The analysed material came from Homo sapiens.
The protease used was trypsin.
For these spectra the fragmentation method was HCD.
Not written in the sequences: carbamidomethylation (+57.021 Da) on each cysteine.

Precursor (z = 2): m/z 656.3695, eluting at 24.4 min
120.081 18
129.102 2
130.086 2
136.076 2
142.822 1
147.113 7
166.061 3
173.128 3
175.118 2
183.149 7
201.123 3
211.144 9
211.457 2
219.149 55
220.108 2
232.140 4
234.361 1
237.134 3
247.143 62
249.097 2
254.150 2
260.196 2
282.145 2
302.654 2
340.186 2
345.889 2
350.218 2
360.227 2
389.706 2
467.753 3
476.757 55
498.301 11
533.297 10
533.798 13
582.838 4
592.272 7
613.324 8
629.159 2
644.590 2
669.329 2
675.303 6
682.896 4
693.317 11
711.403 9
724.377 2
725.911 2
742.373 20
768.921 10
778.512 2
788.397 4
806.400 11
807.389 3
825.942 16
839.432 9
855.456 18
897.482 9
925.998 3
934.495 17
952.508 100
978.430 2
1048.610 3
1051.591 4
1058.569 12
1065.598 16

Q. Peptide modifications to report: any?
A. Yes. Modification(s): deamidation on Q6.

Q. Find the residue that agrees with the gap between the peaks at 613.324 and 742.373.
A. A residue mass of 129.043, that of glutamine (Q) with deamidation, matches the observed gap of 129.049.

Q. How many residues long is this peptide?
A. A total of 11 residues.

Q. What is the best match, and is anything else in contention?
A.
1. FVLPLQ[Deamidated]DHTIK (0.99)

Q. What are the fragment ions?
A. 952.508 is y8 | 247.143 is b2 | 219.149 is a2 | 476.757 is y8^2+ | 742.373 is y6 | 120.081 is immonium F | 855.456 is y7 | 934.495 is y8-H2O | 1065.598 is y9 | 533.798 is y9^2+ iso1 | 693.317 is internal-PLQ[Deamidated]DHT | 498.301 is y4 | 533.297 is y9^2+ | 211.144 is internal-LP | 613.324 is y5 | 147.113 is y1 | 592.272 is internal-PLQ[Deamidated]DH | 183.149 is internal-LP-CO | 582.838 is y10^2+ | 467.753 is y8-H2O^2+ | 260.196 is y2 | 129.102 is y1-H2O | 130.086 is y1-NH3 | 360.227 is b3 | 340.186 is internal-PLQ[Deamidated]

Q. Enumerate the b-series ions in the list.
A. b2 and b3.

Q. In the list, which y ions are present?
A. y1, y2, y4, y5, y6, y7, y8, y9 and y10.

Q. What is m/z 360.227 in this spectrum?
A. m/z: 360.227 | Ion: b3 | Description: the first 3 residues (FVL), charge 1+

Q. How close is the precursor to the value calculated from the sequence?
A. A theoretical m/z of 656.3690 puts the error at +0.8 ppm.